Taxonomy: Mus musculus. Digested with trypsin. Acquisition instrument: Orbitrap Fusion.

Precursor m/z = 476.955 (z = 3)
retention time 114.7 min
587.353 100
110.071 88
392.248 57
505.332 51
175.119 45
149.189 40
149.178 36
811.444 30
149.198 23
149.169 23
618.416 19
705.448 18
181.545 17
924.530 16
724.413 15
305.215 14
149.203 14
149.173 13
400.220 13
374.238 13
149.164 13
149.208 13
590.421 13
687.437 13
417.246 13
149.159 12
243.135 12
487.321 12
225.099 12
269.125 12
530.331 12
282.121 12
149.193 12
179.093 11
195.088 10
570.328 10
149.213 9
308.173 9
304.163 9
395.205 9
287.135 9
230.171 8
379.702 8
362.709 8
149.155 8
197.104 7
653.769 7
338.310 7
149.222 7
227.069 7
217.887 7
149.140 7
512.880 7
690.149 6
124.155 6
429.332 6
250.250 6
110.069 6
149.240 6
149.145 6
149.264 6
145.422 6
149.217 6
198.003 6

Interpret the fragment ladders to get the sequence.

From precursor m/z 476.955 and charge 3+, the neutral mass comes to 1427.843 Da.

With water plus a proton (19.018) as the starting point, the y ladder from the C-terminus reads:
y1 175.119: +156.101 = R
y2 304.163: +129.044 = E
y3 417.246: +113.083 = L/I
y4 530.331: +113.085 = L/I
y5 587.353: +57.022 = G
y6 724.413: +137.060 = H
y7 811.444: +87.031 = S
y8 924.530: +113.086 = L/I
Beyond the last y ion, up to the whole peptide (MH+): 504.32 = perhaps L/I + S, or T + V, after taking off the terminal +304.21 (order unknown)

Beginning at a proton (1.007), read the b ions from the N-terminus:
b1 392.248: +391.241 = S with the terminal +304.21
b2 505.332: +113.084 = L/I
b3 618.416: +113.084 = L/I
b4 705.448: +87.032 = S

The peptide in the match is (tmtpro)-SLLSHGLLER, at 1427.842 Da by calculation. The mass differences alone cannot distinguish L from I.

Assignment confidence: very strong, 99%
Ions assigned: 110.07 -> immonium H, 175.12 -> y1, 195.09 -> internal HG, 197.10 -> internal SH-CO, 225.10 -> internal SH, 243.14 -> internal LE, 282.12 -> internal SHG, 287.14 -> y2-NH3, 304.16 -> y2, 305.22 -> cleaved tag, 308.17 -> internal HGL, 362.71 -> y6++, 392.25 -> b1, 395.21 -> internal LSHG, 400.22 -> y3-NH3, 417.25 -> y3, 487.32 -> b2-H2O, 505.33 -> b2, 530.33 -> y4, 570.33 -> y5-NH3, 587.35 -> y5, 590.42 -> a3, 618.42 -> b3, 687.44 -> b4-H2O, 705.45 -> b4, 724.41 -> y6, 811.44 -> y7, 924.53 -> y8